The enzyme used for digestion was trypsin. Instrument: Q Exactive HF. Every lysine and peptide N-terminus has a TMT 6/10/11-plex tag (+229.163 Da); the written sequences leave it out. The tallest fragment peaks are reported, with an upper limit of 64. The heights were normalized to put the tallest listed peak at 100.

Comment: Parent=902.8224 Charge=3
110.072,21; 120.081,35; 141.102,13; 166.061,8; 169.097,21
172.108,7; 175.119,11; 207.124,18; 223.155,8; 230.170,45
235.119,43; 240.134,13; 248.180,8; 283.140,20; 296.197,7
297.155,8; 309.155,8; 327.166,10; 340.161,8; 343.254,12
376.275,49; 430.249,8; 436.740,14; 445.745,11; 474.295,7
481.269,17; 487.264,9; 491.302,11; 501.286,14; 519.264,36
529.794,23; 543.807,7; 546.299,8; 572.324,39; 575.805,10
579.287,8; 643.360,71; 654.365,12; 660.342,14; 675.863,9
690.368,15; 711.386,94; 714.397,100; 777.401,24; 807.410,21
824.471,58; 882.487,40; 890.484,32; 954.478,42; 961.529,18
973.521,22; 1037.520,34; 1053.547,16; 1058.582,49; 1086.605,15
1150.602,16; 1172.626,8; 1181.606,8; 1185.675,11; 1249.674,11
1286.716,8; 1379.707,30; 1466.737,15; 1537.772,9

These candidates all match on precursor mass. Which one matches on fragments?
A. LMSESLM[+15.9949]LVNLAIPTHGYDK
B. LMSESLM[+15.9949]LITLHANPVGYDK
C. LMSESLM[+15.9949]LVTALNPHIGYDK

C (LMSESLM[+15.9949]LVTALNPHIGYDK). Per candidate, the matched b and y ions number 12 for A, 11 for B and 19 for C.

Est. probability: 0.99
What each peak is: 376.275 y1, 491.302 y2, 654.365 y3, 711.386 y4, 824.471 y5, 961.529 y6, 481.269 y6 2+, 1058.582 y7, 529.794 y7 2+, 1172.626 y8, 643.360 y9 2+, 343.254 b1, 474.295 b2, 690.368 b4, 777.401 b5, 890.484 b6, 1037.520 b7, 1150.602 b8, 1249.674 b9, 973.521 b7-CH4SO, 1086.605 b8-CH4SO, 1185.675 b9-CH4SO, 1286.716 b10-CH4SO, 207.124 internal PH-CO, 235.119 internal PH, 110.072 H immonium, 230.170 intact tag